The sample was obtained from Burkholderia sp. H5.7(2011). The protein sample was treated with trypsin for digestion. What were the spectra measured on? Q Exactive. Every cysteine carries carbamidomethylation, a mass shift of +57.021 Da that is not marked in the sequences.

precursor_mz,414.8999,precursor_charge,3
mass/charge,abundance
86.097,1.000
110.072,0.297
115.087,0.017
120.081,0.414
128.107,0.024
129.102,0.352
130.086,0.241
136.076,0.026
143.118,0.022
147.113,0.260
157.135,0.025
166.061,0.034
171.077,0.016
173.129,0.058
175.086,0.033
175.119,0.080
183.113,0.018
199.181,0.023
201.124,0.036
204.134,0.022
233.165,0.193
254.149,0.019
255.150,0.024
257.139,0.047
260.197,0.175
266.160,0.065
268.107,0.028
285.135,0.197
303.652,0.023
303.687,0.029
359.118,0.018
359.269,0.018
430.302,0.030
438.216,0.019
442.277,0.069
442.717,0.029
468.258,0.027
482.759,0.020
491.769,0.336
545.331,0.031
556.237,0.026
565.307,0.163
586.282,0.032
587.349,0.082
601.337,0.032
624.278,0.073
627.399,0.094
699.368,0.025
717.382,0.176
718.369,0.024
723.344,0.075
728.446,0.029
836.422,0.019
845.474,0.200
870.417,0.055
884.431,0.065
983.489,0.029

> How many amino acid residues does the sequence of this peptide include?
11 residues in total.

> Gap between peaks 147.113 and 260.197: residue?
A residue mass of 113.084, that of leucine or isoleucine (L/I), matches the observed gap of 113.084.

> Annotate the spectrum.
147.113: y1 +K, 260.197: y2 +L, 359.269: y3 +V, 430.302: y4 +A, 545.331: y5 +D, 717.382: y7 +GD, 845.474: y8 +K, 491.769: y9^2 +H, 565.307: y10^2 +F, 884.431: b8, 442.717: b8^2, 983.489: b9 +V, 129.102: y1-18, 130.086: y1-17, 699.368: y7-18, 482.759: y9-18^2, 255.150: b4-17^2, 233.165: a2, 257.139: int FH-28, 266.160: int HK, 285.135: int FH, 359.118: int GDDA, 86.097: imm(L/I), 110.072: imm(H), 120.081: imm(F)

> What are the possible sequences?
LFHKGDDAVLK
Match probability: 99%
Other possibilities: none

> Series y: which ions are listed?
y1, y2, y3, y4, y5, y7, y8, y9 and y10.

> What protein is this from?
Histidine biosynthesis bifunctional protein HisIE (hisE, A0AA88ZDE0, Burkholderia cepacia), residues 169 to 179; it is shared, with other genes numbering 1.